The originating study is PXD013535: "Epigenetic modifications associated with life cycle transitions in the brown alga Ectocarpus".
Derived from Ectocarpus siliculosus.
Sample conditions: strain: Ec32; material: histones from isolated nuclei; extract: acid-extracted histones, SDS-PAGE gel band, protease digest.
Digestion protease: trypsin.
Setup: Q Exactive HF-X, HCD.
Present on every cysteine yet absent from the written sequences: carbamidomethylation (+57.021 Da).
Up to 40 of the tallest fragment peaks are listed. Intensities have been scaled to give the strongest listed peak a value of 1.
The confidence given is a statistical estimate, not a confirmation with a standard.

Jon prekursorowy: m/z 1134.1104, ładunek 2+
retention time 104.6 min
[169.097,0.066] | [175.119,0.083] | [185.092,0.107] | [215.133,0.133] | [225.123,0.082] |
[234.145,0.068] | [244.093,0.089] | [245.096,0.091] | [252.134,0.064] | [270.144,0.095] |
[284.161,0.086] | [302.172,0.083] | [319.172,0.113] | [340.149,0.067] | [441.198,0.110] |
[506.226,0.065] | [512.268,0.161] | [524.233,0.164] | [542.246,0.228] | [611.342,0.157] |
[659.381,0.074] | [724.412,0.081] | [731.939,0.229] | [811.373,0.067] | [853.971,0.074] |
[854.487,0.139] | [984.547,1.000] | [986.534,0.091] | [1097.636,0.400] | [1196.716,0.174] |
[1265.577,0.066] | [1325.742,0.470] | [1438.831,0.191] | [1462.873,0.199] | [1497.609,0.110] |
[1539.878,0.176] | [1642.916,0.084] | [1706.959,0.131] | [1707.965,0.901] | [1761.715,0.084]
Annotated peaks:
  175.119 y1 +R
  319.172 y3 +SG
  659.381 y7
  984.547 y10 +PEV
  1097.636 y11 +L
  1196.716 y12 +V
  1325.742 y13 +E
  1438.831 y14 +I
  1539.878 y15 +T
  1707.965 y17 +PA
  854.487 y17^2
  225.123 b2-18
  340.149 b3-18
  441.198 b4-18
  542.246 b5-18
  811.373 b8-18
  169.097 int. PA
  252.134 int. TPA-18
  270.144 int. TPA
  611.342 int. PATIEV
Sequence: Q[Deamidated]LDTTPATIEVLPEVVAAVSGR - fairly high
Elemental formula: C99H167N25O35; Precursor error: +0.3 ppm; Share of listed intensity explained: 68%; Bonds covered: 10 of 21; Organism: Ectocarpus siliculosus; Observed mass: 2266.206 Da